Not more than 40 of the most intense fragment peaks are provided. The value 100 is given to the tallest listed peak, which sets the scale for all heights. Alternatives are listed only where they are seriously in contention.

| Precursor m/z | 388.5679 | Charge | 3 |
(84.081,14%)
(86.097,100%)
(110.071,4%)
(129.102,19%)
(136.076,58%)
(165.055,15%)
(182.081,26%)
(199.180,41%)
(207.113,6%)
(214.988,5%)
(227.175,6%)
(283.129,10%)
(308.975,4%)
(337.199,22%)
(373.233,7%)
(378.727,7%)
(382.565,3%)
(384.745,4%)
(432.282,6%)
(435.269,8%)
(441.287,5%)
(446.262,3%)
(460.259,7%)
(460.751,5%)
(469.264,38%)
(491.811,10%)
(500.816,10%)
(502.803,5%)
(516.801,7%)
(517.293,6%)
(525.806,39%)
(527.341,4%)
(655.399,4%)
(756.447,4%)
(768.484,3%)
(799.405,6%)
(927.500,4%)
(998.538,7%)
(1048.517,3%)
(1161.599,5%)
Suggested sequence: LIKRNKQTY
P(correct): 99%
PTMs: none; Formula: C52H90N16O14; Monoisotopic mass: 1162.6822 Da; Precursor mass error: -0.3 ppm; Cleavages seen: 4 of 8; From protein: Large ribosomal subunit protein eL28 (RPL28, P46779); Residues: 17-25; Organism: Homo sapiens; Observed mass: 1162.682 Da
Fragment assignments: 84.081 [K-NH3 immonium], 86.097 [L/I immonium], 136.076 [Y immonium], 182.081 [y1], 199.180 [a2], 227.175 [b2], 283.129 [y2], 382.565 [precursor-H2O+++], 432.282 [b7-H2O++], 441.287 [b7++], 460.259 [y7-H2O++], 460.751 [y7-NH3++], 469.264 [y7++], 491.811 [b8++], 516.801 [y8-H2O++], 517.293 [y8-NH3++], 525.806 [y8++], 527.341 [internal KRNK]

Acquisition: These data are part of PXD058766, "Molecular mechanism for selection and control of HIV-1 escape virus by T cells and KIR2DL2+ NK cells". The study's record names Homo sapiens and Human immunodeficiency virus 1. Peptides analyzed as is, no protease digest. Spectrometer: Q Exactive HF.